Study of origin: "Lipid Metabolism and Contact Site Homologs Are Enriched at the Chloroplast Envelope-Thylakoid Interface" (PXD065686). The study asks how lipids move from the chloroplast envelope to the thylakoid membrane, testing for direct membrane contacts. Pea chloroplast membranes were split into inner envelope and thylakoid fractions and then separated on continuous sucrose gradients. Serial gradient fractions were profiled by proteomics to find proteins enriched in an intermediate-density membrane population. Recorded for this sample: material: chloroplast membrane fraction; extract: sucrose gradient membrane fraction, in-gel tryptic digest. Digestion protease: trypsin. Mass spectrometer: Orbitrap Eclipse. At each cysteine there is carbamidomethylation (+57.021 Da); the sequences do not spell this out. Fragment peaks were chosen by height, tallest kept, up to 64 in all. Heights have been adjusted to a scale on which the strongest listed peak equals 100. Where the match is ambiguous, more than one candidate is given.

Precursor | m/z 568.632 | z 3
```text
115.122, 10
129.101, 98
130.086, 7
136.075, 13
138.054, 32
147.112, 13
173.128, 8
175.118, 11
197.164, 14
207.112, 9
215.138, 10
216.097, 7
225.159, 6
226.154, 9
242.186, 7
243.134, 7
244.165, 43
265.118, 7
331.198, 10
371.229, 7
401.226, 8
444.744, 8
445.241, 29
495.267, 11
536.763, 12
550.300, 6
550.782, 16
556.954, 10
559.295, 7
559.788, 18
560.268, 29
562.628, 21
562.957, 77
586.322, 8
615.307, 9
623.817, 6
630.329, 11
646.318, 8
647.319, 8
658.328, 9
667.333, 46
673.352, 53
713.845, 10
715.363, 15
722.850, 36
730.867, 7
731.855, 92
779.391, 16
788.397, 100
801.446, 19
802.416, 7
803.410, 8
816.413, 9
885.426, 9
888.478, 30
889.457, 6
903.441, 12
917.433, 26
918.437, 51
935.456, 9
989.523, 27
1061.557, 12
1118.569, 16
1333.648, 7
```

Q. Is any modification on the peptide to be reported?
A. No, none.

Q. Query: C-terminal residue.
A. That is lysine (K).

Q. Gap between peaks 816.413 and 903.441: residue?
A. The spacing of 87.028 matches serine (S), whose residue mass is 87.032.

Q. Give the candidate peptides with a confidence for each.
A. {"KLESQETSKLDNSPK": "99%"}

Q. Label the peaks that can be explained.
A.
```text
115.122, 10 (?)
129.101, 98 (y1-H2O)
130.086, 7 (y1-NH3)
136.075, 13 (?)
138.054, 32 (?)
147.112, 13 (y1)
173.128, 8 (?)
175.118, 11 (?)
197.164, 14 (?)
207.112, 9 (?)
215.138, 10 (int LE-CO)
216.097, 7 (int SQ)
225.159, 6 (b2-NH3)
226.154, 9 (y2-H2O)
242.186, 7 (b2)
243.134, 7 (int LE)
244.165, 43 (y2)
265.118, 7 (?)
331.198, 10 (y3)
371.229, 7 (b3)
401.226, 8 (y7²⁺)
444.744, 8 (y8²⁺)
445.241, 29 (y4)
495.267, 11 (y9²⁺)
536.763, 12 (?)
550.300, 6 (?)
550.782, 16 (y10-H2O²⁺)
556.954, 10 (?)
559.295, 7 (?)
559.788, 18 (y10²⁺)
560.268, 29 (y5)
562.628, 21 (parent-H2O³⁺)
562.957, 77 (parent-NH3³⁺)
586.322, 8 (b5)
615.307, 9 (y11-NH3²⁺)
623.817, 6 (y11²⁺)
630.329, 11 (b11²⁺)
646.318, 8 (?)
647.319, 8 (?)
658.328, 9 (y12-H2O²⁺)
667.333, 46 (y12²⁺)
673.352, 53 (y6)
713.845, 10 (?)
715.363, 15 (b6)
722.850, 36 (y13-H2O²⁺)
730.867, 7 (b13²⁺)
731.855, 92 (y13²⁺)
779.391, 16 (b14²⁺)
788.397, 100 (y14²⁺)
801.446, 19 (y7)
802.416, 7 (?)
803.410, 8 (?)
816.413, 9 (b7)
885.426, 9 (b8-H2O)
888.478, 30 (y8)
889.457, 6 (?)
903.441, 12 (b8)
917.433, 26 (?)
918.437, 51 (?)
935.456, 9 (?)
989.523, 27 (y9)
1061.557, 12 (?)
1118.569, 16 (y10)
1333.648, 7 (y12)
```

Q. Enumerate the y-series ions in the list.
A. y1, y2, y3, y4, y5, y6, y7, y8, y9, y10, y11, y12, y13 and y14.